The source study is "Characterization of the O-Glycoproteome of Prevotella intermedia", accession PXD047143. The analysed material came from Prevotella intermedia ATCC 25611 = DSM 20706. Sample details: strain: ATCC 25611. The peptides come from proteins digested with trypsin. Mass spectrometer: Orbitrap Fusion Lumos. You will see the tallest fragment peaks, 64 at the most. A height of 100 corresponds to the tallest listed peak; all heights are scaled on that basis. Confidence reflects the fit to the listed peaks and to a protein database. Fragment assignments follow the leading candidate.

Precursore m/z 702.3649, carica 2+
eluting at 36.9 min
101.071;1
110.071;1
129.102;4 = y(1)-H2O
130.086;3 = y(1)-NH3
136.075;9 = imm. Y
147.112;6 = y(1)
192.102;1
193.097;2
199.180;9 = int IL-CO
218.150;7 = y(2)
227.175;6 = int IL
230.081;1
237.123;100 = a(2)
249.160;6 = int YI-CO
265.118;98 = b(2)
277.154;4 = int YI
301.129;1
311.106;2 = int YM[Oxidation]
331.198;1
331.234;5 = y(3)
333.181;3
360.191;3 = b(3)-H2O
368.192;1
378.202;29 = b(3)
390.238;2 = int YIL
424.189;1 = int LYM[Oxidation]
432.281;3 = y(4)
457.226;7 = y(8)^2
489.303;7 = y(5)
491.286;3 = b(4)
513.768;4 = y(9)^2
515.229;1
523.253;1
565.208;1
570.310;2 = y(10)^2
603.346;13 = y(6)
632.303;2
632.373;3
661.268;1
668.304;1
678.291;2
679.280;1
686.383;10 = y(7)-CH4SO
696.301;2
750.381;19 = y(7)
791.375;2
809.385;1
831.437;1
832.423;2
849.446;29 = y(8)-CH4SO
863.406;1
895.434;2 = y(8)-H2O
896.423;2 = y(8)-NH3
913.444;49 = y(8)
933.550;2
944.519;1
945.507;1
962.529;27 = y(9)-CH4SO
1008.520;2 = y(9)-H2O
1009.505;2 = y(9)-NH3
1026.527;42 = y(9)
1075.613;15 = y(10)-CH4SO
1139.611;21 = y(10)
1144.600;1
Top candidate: TYILYM[Oxidation]NGTLAK
Confidence: 99%
Precursor mass error: -1.0 ppm
Matched intensity: 93%
Bonds covered: 10 of 11
Residues the ladder does not order: T1-Y2